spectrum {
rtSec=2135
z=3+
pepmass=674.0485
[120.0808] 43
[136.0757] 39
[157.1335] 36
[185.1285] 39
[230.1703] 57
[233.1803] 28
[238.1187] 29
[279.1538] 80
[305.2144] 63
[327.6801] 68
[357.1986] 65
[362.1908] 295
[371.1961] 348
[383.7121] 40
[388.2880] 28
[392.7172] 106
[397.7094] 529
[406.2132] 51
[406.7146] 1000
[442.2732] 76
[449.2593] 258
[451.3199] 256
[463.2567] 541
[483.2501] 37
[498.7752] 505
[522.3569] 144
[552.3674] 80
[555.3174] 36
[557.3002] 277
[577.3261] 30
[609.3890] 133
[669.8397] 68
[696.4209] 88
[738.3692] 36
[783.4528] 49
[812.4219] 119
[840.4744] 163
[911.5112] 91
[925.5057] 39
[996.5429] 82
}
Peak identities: 451.3199 [y1 +K[+304.2071]] | 522.3569 [y2 +A] | 609.3890 [y3 +S] | 696.4209 [y4 +S] | 783.4528 [y5 +S] | 840.4744 [y6 +G] | 911.5112 [y7 +A] | 442.2732 [b1 +[+304.2071]-H] | 557.3002 [b2 +D] | 279.1538 [b2++] | 327.6801 [b3++ +P] | 371.1961 [b4++ +S] | 812.4219 [b5 +A] | 406.7146 [b5++] | 925.5057 [b6 +I] | 463.2567 [b6++] | 996.5429 [b7 +A] | 498.7752 [b7++] | 555.3174 [b8++ +I] | 362.1908 [b4-H2O++] | 397.7094 [b5-H2O++] | 157.1335 [AI-CO internal] | 185.1285 [AI internal] | 305.2144 [cleaved tag]
Candidate sequences:
* [+304.2071]-HDPSAIAIAGSSSAK[+304.2071] | 99%
Mods: a TMTpro tag on the N-terminus and a TMTpro tag on K15 | Chemical formula: C75[13C]14H148N20[15N]4O28 | Mass error: -0.5 ppm | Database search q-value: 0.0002 | From protein: Nucleoporin 160 (Nup160, D3ZBL6) | Species: Rattus norvegicus | Observed mass: 2019.124 Da | Residues whose order the peaks leave open: none

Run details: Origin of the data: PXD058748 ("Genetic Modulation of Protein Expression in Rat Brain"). The biological source of the sample is Rattus norvegicus. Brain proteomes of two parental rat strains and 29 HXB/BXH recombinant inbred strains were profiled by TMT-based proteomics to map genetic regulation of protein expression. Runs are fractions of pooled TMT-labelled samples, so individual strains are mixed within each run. Conditions of this sample: material: whole brain. The proteins had been digested by trypsin. Mass spectrometer Orbitrap Fusion, fragmentation HCD.